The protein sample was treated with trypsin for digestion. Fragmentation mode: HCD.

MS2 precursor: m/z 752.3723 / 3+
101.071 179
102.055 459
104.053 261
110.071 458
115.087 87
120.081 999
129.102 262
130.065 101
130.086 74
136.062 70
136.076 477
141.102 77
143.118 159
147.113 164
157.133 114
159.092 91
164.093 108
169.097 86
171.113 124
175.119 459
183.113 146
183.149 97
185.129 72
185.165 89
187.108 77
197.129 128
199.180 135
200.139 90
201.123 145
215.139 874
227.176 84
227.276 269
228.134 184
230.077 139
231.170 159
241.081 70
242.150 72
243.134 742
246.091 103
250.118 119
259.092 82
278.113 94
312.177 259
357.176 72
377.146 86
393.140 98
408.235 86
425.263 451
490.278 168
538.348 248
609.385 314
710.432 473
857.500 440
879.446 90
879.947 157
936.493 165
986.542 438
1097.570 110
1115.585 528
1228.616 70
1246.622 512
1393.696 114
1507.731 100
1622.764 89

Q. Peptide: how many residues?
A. It has 18 residues.

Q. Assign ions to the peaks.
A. y1 +R 175.119, y2 +H 312.177, y3 +L 425.263, y4 +I 538.348, y5 +A 609.385, y6 +T 710.432, y7 +F 857.500, y8 +E 986.542, y9 +E 1115.585, y10 +M 1246.622, y11 +F 1393.696, y12 +N 1507.731, y13 +D 1622.764, b2 +LE 243.134, y3-NH3 408.235, y9-H2O 1097.570, y10-H2O 1228.616, a2 215.139, int AI-CO 157.133, int AI 185.129, int IL-CO 199.180, int LN-CO 200.139, int IL 227.176, int LN 228.134, int DN 230.077, int EE-H2O 241.081, int NY-CO 250.118, int EE 259.092, int NY 278.113, int ELN 357.176, int DNF 377.146, int NYD 393.140, imm(E) 102.055, imm(M) 104.053, imm(H) 110.071, imm(F) 120.081, imm(Y) 136.076

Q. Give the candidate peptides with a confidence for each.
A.
1) LELNYDNFMEEFTAILHR (strong)

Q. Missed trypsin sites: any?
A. None.

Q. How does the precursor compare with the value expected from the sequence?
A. Theoretical m/z = 752.3649, thus error = +9.8 ppm.

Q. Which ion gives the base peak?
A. Assignment for m/z 120.081: imm(F), i.e. the immonium ion of phenylalanine.

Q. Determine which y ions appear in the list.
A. y1, y2, y3, y4, y5, y6, y7, y8, y9, y10, y11, y12 and y13.